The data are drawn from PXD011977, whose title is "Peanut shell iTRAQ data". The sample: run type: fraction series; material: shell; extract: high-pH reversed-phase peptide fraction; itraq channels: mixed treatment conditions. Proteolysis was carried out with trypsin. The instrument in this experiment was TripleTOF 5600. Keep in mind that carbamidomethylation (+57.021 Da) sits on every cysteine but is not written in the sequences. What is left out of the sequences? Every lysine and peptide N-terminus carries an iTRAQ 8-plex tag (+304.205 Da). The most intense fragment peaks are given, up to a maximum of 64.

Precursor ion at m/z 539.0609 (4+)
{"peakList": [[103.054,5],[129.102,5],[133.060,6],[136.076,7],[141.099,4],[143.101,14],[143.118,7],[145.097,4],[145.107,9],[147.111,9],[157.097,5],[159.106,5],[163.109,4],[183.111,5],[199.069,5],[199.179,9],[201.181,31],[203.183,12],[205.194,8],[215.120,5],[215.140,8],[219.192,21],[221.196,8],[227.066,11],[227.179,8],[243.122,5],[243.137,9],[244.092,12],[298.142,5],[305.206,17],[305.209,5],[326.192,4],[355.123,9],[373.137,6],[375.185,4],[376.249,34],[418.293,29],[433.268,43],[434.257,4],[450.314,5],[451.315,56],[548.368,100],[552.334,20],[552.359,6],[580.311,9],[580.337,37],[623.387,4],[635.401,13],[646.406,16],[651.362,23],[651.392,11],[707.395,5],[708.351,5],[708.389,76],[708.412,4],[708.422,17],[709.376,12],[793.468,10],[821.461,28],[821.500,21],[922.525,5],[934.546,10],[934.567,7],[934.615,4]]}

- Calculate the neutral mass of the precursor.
  2152.214 Da. Working: subtract the proton mass 1.00728 from the m/z, then multiply by 4.

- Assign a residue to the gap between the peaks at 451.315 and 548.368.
  The residue matching the gap of 97.053 is proline (P), residue mass 97.053.

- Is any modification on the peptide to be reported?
  None to report.

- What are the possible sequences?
  - AGFAGILLEDQVSPK	99%

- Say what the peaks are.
  y1 = 451.315 | y2 = 548.368 | y3 = 635.401 | b1 = 376.249 | b2 = 433.268 | b3 = 580.337 | b5 = 708.389 | b7 = 934.567 | int DQ = 244.092 | intact tag = 305.209

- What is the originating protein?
  Uncharacterized protein (Ahy_A04g017068, A0A445D9V5), residues 187 to 201.

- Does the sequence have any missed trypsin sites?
  No.